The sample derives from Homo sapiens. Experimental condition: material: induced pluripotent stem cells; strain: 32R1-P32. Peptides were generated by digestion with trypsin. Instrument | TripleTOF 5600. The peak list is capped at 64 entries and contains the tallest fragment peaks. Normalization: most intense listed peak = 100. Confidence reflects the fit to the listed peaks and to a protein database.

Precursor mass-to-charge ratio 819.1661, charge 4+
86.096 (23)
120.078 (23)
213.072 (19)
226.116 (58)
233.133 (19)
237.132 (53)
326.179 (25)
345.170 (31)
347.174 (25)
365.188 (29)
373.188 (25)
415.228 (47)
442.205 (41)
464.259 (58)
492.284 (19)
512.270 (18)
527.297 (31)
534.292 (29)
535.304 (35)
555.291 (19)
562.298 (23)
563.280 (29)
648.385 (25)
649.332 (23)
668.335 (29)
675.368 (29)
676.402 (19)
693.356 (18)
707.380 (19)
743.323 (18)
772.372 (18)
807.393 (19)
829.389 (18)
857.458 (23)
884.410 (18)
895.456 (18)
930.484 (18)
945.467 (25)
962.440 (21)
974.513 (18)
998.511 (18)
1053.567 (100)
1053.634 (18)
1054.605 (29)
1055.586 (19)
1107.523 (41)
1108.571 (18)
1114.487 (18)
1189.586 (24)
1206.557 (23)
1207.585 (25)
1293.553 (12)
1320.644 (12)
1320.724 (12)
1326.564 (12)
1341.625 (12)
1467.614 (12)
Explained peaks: 492.284 (y4), 857.458 (y7), 1053.567 (y9), 527.297 (y9++), 237.132 (b2), 365.188 (b3), 464.259 (b4), 535.304 (b5), 649.332 (b6), 1107.523 (b10), 693.356 (y6-NH3), 962.440 (b9-NH3), 373.188 (int(PQF)), 562.298 (int(PVFAF)), 86.096 (imm(L/I)), 120.078 (imm(F))
Top candidate: VHQVANSQDQVLEAEPQFSLPVFAFIMTK
Chance of being right: 90%
Also possible: none
PTMs: none | Theoretical neutral mass: 3272.6540 Da | Precursor error: -5.7 ppm | Cleavages seen: 9 of 28 | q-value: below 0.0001 | Taxon: Homo sapiens | Order not shown by the fragments: V1-H2, S7-Q10, V11-L20, P21-V22, F23-F25, I26-K29